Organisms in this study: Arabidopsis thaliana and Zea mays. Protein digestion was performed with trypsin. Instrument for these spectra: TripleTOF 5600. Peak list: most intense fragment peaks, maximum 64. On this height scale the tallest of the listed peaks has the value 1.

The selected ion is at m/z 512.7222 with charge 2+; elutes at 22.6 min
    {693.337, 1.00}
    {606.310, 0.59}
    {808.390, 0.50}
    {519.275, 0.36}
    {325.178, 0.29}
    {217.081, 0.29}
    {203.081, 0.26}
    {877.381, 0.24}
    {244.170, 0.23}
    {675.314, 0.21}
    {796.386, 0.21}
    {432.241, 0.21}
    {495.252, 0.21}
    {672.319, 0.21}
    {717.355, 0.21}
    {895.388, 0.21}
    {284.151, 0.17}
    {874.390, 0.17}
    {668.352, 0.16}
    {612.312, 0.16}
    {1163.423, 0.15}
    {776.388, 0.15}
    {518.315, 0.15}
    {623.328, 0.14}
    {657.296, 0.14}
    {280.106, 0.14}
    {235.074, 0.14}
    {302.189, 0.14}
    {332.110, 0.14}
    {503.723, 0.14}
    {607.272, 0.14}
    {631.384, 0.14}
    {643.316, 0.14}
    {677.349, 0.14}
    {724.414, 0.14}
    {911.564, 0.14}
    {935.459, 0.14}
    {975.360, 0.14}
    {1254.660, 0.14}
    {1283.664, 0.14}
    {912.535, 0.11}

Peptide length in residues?
Residue count: 9.

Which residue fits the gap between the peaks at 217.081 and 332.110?
The interval measures 115.029 and matches aspartate (D), residue mass 115.027.

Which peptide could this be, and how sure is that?
1) [+42.0106]-SSDSSSWAR, 99%

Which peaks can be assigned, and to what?
693.337 y6 | 606.310 y5 | 808.390 y7 | 519.275 y4 | 217.081 b2 | 877.381 y8-18 | 675.314 y6-18 | 432.241 y3 | 895.388 y8 | 332.110 b3 | 503.723 parent-18^2

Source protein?
V-type proton ATPase subunit c''2 (VHA-c''2_0, A0A1Q1C5N4, Zea mays), residues 2 to 10.